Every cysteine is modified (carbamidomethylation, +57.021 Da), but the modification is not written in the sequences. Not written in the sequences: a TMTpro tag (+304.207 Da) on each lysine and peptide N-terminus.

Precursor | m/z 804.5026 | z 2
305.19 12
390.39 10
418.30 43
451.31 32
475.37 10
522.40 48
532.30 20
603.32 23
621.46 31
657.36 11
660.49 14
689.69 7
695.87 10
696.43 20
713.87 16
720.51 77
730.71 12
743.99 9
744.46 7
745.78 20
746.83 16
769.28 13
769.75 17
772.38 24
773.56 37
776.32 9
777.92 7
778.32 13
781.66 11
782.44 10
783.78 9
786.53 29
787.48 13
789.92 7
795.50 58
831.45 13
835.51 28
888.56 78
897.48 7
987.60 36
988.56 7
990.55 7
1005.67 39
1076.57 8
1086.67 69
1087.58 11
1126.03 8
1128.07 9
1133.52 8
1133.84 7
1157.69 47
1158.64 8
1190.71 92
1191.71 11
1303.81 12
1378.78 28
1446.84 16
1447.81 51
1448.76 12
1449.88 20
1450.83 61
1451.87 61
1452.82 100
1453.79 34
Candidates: {"IGGAGLDVVAK": "99%"}
PTMs: only the fixed ones
Chemical formula: C60[13C]14H128N14[15N]4O20
Calculated monoisotopic mass: 1606.9903 Da
Precursor mass error: +0.2 ppm
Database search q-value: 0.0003
Protein's organism: Streptomyces formicae
Measured neutral mass: 1606.991 Da
Stretches of unproven order: none
Interpreted peaks:
- a1, 390.39
- b1, 418.30
- y1, 451.31
- b2, 475.37
- y2, 522.40
- b3, 532.30
- b4, 603.32
- y3, 621.46
- b5, 660.49
- y4, 720.51
- b6, 773.56
- prec-18^2+, 795.50
- y5, 835.51
- b7, 888.56
- b8, 987.60
- y7, 1005.67
- y8, 1076.57
- b9, 1086.67
- b9 13C, 1087.58
- y9, 1133.84
- b10, 1157.69
- b10 13C, 1158.64
- y10, 1190.71
- y10 13C, 1191.71

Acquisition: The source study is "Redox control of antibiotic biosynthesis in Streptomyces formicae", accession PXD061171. The sample was sourced from Streptomyces formicae. The sample: material: whole-cell biomass; medium: SFM agar; time: 5 days growth. Digestion enzyme: trypsin. The peptide ions were fragmented by CID; the mass spectrometer was Orbitrap Eclipse. Fragments were measured at unit resolution, so match them within 0.5 m/z.